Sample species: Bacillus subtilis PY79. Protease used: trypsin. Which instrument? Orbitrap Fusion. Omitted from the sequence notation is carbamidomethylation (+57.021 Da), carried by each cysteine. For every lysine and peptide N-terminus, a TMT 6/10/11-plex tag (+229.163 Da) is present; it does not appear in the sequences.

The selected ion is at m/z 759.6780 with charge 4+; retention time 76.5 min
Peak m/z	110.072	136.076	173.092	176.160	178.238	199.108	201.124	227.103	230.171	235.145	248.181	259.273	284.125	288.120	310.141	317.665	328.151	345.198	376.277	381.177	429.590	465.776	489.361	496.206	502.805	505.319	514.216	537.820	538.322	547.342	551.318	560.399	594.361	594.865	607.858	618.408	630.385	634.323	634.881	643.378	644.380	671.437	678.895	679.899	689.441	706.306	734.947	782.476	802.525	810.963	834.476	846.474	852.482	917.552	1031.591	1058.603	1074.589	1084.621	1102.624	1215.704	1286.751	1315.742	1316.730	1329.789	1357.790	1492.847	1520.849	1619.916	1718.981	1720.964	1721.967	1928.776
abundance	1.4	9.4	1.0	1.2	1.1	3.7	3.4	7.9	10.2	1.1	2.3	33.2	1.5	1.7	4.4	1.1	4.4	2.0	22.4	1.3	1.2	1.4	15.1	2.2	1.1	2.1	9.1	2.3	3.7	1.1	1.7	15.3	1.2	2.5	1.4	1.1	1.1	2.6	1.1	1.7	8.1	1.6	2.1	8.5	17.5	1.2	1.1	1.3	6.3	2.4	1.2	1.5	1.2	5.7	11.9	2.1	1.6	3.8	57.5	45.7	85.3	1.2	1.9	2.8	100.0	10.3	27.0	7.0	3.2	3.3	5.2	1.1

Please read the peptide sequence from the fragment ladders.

The precursor's neutral mass is 3034.683 Da, given m/z 759.6780 and charge 4+.

In the y series, reading runs from the C-terminus and begins at water plus a proton (19.018):
y1 376.277: +357.259 = K(+229.16)
y2 489.361: +113.084 = L/I
y3 560.399: +71.038 = A
y4 689.441: +129.042 = E
y5 802.525: +113.084 = L/I
y6 917.552: +115.027 = D
y 1315.742: +398.190 = an unassigned stretch
Gap from the last y ion to MH+: 1719.95 = an unassigned stretch

b ions, from the N-terminus, starting at a proton (1.007):
b1 345.198: +344.191 = D with the terminal +229.16
b 1031.591: +686.393 = an unassigned stretch
b 1102.624: +71.033 = A
b 1215.704: +113.080 = L/I
b 1286.751: +71.047 = A
b 1357.790: +71.039 = A
b 1520.849: +163.059 = Y
b 1619.916: +99.067 = V
b 1720.964: +101.048 = T

What the steps support is D[gap 686.393]ALAAYVT[gap 398.190]DLEALK; they leave the rest open. Any L could be I.

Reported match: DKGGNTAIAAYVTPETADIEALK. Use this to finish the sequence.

K[TMT6plex]GGNT accounts for the 686.393 gap (calc. 686.391).
PETA accounts for the 398.190 gap (calc. 398.180).
Calculated mass 3034.680 Da; observed 3034.683 Da.

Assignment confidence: 0.99
Marked peaks: 1357.790 b10; 1286.751 b9; 1102.624 b7; 1215.704 b8; 1520.849 b11; 376.277 y1; 689.441 y4; 560.399 y3; 489.361 y2; 1031.591 b6; 1492.847 a11; 230.171 tag ion; 136.076 immonium Y; 514.216 int PETAD; 227.103 int PE; 1619.916 b12; 802.525 y5; 917.552 y6; 1721.967 b13 13C; 310.141 int TPE-H2O; 328.151 int TPE; 1084.621 b7-H2O; 199.108 int TP; 201.124 int VT; 1720.964 b13; 1329.789 a10; 345.198 b1; 288.120 int TAD; 671.437 y4-H2O; 465.776 b5++; 1315.742 y10; 852.482 b13-NH3++; 173.092 int TA